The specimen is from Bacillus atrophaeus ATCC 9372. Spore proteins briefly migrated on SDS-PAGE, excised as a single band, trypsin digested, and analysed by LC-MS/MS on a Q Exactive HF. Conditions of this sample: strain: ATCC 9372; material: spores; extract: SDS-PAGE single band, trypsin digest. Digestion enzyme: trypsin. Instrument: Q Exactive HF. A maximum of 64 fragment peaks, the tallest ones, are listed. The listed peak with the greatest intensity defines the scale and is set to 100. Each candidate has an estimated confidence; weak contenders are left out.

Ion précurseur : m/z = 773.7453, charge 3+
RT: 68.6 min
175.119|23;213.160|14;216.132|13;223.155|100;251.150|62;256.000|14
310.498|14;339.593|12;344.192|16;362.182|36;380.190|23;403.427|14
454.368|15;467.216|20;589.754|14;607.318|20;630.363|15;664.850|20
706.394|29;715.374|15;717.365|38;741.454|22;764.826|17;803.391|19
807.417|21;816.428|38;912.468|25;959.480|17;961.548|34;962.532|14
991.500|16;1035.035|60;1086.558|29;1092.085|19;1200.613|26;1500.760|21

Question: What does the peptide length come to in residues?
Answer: Residue count: 20.

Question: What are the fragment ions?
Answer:
175.12	y1 +R
467.22	y3 +YE
717.37	y5 +HL
816.43	y6 +V
1086.56	y9 +GNV
1200.61	y10 +N
664.85	y11^2 +K
1500.76	y13 +GD
807.42	y14^2 +I
1035.04	y18^2
251.15	b2 +HI
380.19	b3 +E
607.32	b5 +VQ
706.39	b6 +V
991.50	b9 +IGD
912.47	y16-NH3^2
362.18	b3-H2O
223.16	a2
213.16	int. VI

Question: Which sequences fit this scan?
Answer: HIEVQVIGDKNGNVVHLYER
Est. probability: 0.99

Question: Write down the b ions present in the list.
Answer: b2, b3, b5, b6 and b9.

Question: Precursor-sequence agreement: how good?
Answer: Expected m/z 773.7450; deviation +0.4 ppm.